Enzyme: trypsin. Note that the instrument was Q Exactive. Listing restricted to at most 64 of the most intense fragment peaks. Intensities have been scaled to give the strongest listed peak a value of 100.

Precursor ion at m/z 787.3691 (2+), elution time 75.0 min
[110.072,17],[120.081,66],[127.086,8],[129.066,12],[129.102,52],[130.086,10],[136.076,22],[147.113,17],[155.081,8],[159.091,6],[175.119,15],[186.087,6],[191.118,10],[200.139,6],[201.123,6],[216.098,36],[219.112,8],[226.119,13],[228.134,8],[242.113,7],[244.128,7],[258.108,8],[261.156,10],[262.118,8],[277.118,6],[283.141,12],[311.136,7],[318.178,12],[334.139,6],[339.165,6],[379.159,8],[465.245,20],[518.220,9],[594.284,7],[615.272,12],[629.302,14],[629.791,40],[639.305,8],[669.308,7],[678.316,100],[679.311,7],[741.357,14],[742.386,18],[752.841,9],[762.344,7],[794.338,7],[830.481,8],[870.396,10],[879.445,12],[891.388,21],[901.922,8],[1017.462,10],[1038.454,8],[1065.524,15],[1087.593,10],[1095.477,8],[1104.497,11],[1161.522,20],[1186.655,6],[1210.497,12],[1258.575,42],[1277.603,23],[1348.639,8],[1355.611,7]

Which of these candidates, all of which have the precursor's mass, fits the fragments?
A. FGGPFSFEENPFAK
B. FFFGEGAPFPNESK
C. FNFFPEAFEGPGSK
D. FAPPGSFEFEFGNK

Result: D, FAPPGSFEFEFGNK.

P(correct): 0.99
Assignments:
678.316  y12++
120.081  immonium F
129.102  y1-H2O
1258.575  y11
629.791  y11++
1161.522  y10
465.245  y4
147.113  y1
741.357  y6
318.178  y3
1104.497  y9
261.156  y2
130.086  y1-NH3
1017.462  y8
870.396  y7
191.118  a2
518.220  PGSFE internal
155.081  PG internal
127.086  PG-CO internal
219.112  b2
242.113  PGS internal
244.128  y2-NH3
669.308  y12-H2O++
594.284  y5
1355.611  y12
339.165  PPGS internal
334.139  EFG internal
277.118  FE internal